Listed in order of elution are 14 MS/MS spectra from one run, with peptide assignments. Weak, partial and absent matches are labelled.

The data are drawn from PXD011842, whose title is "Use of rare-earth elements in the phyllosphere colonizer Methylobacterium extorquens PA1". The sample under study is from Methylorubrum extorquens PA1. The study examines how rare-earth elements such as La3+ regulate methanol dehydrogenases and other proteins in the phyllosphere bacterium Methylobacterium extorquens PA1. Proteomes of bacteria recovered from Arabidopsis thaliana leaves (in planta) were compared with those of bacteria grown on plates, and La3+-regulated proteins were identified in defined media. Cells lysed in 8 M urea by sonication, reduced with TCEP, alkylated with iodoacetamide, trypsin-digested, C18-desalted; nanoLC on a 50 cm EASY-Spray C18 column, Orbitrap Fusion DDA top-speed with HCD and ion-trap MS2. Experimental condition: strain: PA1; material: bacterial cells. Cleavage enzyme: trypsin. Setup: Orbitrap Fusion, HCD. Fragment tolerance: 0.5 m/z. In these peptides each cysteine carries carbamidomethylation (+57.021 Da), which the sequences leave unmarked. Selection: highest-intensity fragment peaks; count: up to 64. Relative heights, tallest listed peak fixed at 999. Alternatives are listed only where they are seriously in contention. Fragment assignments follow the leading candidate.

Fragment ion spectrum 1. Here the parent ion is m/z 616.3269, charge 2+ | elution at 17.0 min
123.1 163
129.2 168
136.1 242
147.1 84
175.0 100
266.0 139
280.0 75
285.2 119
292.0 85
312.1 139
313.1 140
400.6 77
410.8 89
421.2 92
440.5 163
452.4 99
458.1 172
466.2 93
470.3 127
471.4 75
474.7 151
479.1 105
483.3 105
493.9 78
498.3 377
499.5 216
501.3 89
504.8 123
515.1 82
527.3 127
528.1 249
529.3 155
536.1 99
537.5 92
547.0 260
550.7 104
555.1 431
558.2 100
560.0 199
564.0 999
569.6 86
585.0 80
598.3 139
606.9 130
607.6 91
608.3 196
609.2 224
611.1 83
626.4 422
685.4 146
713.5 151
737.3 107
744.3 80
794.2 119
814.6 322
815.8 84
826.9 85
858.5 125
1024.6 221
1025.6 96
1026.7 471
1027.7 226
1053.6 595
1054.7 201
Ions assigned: no ion series assigned
Proposed sequence: no confident match

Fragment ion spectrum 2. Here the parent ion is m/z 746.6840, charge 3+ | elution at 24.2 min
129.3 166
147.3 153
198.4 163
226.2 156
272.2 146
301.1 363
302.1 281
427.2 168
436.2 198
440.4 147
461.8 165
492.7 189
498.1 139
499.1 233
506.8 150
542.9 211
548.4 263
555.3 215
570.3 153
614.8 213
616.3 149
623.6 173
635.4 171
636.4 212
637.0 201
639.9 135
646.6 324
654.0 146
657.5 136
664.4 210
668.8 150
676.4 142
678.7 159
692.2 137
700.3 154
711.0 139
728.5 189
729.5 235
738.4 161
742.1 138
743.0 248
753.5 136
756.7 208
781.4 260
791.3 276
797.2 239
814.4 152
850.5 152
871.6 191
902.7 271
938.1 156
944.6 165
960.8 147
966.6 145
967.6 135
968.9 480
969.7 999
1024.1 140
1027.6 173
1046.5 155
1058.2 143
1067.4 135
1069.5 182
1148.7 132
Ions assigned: no ion series assigned
Proposed sequence: unassigned

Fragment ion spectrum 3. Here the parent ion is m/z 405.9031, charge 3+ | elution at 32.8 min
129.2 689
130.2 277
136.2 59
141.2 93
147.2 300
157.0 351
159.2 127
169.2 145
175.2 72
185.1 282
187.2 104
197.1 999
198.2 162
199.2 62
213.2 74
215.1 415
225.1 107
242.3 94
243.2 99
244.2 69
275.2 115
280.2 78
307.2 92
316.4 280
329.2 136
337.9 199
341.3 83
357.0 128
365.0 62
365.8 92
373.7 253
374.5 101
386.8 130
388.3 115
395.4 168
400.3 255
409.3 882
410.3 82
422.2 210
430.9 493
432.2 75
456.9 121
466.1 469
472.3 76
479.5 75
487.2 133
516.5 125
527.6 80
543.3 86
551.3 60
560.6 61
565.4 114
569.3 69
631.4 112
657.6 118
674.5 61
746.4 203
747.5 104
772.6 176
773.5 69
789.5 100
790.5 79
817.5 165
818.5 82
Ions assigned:
129.2 → y1-H2O
147.2 → y1
159.2 → a2
169.2 → b2-H2O
187.2 → b2
242.3 → y2-H2O
386.8 → b8^2
400.3 → precursor-H2O^3
422.2 → b9^2
772.6 → b8
773.5 → b8 13C
Proposed sequence: ADASDKIAALLK
Match probability: 0.30
Runners-up: GADLTIEQIKK - 0.05; anything else - 0.65
The evidence is split between these peptides.

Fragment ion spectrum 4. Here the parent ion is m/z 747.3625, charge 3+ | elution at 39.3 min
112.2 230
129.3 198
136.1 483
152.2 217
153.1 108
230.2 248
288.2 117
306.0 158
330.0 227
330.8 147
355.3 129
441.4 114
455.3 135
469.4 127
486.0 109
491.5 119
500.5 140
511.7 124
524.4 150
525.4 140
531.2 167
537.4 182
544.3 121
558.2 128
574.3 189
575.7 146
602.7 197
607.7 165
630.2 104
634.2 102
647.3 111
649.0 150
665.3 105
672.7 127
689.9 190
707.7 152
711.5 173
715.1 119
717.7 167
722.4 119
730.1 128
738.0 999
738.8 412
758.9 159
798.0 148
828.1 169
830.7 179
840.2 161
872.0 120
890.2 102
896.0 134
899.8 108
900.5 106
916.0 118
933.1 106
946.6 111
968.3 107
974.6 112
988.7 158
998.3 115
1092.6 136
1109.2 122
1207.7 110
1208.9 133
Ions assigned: no ion series assigned
Proposed sequence: no peptide assigned

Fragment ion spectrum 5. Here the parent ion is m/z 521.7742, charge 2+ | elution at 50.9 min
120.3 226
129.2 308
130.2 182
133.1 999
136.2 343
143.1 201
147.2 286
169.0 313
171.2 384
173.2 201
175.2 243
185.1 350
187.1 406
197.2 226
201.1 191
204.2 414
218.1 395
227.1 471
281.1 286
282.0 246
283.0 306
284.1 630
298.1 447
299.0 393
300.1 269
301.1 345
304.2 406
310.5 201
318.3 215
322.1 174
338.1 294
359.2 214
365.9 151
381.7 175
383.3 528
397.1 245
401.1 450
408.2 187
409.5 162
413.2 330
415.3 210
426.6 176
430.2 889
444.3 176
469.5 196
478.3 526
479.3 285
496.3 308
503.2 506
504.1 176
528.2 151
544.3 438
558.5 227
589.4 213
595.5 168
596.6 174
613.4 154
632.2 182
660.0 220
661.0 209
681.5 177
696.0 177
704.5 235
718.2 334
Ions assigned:
133.1 → y1
143.1 → a2
171.2 → b2
204.2 → y2
284.1 → b3
383.3 → b4
430.2 → y4
613.4 → b6
Proposed sequence: VALVTEPEAN
Match probability: 0.90

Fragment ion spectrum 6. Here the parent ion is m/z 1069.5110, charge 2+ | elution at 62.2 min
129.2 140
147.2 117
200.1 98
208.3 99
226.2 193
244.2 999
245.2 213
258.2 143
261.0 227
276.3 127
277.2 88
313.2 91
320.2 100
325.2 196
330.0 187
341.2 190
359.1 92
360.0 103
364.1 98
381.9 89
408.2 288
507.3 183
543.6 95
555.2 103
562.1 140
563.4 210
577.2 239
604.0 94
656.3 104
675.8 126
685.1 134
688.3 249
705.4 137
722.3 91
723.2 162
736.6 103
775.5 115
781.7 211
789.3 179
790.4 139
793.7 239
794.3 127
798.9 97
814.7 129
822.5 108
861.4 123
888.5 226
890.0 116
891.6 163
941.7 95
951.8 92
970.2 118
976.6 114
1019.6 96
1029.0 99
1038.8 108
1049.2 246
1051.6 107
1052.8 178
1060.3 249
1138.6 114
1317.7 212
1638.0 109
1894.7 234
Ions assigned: no ion series assigned
Proposed sequence: not identified

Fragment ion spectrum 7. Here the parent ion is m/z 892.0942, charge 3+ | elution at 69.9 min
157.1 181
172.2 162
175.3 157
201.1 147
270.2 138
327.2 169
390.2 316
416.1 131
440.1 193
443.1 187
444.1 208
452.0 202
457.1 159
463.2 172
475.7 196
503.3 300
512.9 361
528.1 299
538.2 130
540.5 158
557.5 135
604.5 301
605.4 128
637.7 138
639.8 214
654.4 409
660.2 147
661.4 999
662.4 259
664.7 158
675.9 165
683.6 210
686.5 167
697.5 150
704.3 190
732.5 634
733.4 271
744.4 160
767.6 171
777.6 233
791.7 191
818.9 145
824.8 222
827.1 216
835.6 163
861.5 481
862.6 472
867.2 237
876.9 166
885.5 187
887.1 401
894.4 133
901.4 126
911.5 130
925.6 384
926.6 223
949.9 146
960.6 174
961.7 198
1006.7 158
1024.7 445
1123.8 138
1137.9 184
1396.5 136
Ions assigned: no ion series assigned
Proposed sequence: no reliable match

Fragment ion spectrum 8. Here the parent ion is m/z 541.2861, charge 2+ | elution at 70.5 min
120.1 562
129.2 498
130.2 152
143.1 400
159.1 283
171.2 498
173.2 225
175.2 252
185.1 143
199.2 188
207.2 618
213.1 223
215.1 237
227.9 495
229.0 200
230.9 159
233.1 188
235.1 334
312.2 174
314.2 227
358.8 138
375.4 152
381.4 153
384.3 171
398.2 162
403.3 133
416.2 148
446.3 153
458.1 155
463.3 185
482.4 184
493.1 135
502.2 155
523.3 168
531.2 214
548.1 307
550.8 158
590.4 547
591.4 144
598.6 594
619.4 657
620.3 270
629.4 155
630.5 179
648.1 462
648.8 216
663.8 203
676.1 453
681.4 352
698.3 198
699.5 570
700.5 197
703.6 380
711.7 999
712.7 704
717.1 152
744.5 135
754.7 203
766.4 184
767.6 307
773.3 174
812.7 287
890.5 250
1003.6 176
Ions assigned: no ion series assigned
Proposed sequence: no reliable match

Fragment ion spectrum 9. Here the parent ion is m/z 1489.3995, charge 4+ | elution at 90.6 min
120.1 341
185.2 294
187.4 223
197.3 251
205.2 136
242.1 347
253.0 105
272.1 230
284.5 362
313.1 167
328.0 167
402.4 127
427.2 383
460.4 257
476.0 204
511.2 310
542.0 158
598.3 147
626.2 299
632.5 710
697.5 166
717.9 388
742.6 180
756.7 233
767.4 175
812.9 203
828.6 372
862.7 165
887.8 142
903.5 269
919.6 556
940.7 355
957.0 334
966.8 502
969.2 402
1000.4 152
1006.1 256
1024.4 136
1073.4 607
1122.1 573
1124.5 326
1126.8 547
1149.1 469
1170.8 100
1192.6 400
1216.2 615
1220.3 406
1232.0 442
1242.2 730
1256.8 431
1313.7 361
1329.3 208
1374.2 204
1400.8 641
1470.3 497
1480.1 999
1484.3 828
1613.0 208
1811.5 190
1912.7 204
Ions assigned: no ion series assigned
Proposed sequence: no confident match

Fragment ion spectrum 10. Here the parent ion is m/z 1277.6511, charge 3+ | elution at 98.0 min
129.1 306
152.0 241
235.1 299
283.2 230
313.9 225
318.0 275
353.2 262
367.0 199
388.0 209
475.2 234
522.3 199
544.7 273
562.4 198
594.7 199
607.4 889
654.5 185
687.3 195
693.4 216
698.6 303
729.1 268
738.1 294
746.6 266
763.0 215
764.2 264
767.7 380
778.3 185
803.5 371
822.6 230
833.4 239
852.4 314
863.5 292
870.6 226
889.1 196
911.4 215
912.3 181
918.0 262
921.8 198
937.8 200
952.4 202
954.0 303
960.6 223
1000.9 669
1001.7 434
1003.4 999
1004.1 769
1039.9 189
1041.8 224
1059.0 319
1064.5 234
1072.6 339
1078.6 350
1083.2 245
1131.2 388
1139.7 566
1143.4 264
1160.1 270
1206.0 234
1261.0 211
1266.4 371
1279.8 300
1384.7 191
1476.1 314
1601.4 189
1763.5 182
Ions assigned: no ion series assigned
Proposed sequence: not identified

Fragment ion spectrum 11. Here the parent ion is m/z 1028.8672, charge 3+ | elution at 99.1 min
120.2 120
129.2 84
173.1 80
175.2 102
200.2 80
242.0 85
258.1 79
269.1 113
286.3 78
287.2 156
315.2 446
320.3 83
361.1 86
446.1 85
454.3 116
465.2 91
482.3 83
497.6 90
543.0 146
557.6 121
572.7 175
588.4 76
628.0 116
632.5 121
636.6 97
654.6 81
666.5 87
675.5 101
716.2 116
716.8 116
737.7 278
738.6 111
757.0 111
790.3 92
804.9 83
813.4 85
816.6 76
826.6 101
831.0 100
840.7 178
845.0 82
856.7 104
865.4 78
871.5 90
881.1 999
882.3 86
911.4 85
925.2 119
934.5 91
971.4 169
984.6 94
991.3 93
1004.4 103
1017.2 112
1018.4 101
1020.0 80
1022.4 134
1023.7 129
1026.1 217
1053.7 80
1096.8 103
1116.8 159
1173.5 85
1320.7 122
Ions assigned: no ion series assigned
Proposed sequence: no reliable match

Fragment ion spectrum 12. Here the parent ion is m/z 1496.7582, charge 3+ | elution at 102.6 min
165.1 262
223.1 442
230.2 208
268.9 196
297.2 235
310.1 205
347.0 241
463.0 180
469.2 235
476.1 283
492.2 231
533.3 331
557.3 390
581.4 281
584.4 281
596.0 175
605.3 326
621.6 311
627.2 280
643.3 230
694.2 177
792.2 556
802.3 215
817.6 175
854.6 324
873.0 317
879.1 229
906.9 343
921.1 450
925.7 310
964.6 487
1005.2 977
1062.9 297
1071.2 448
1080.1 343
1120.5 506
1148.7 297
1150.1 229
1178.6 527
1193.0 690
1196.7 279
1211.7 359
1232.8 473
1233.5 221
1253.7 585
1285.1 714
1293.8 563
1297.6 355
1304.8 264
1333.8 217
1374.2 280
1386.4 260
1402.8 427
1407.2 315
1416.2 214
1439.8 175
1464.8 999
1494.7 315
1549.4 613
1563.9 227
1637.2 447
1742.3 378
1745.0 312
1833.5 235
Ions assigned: no ion series assigned
Proposed sequence: no peptide assigned

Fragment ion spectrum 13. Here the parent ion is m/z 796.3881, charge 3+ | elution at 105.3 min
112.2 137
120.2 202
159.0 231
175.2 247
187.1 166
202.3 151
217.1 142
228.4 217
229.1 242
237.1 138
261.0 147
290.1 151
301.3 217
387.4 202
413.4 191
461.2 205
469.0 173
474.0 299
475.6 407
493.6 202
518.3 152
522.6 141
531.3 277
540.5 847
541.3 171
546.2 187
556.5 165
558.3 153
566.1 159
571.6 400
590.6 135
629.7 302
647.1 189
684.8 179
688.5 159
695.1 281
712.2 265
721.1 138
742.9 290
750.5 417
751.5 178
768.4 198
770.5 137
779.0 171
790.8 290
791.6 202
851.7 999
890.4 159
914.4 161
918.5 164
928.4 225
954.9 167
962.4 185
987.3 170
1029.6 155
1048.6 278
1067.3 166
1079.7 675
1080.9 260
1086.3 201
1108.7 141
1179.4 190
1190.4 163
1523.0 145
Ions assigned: no ion series assigned
Proposed sequence: unassigned

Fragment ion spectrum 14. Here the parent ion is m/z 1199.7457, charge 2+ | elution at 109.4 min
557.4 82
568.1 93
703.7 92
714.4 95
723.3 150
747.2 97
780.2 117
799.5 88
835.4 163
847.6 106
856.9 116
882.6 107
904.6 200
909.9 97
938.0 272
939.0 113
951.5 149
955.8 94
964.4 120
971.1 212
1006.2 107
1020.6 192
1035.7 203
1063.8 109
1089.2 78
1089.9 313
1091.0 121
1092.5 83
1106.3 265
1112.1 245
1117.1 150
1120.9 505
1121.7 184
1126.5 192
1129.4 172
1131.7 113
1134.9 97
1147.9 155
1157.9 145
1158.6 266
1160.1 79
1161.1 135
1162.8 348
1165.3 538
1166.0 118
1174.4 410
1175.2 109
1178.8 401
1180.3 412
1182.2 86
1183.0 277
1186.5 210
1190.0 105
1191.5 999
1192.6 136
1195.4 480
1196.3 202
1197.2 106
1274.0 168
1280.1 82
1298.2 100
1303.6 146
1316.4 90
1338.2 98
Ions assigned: no ion series assigned
Proposed sequence: no peptide assigned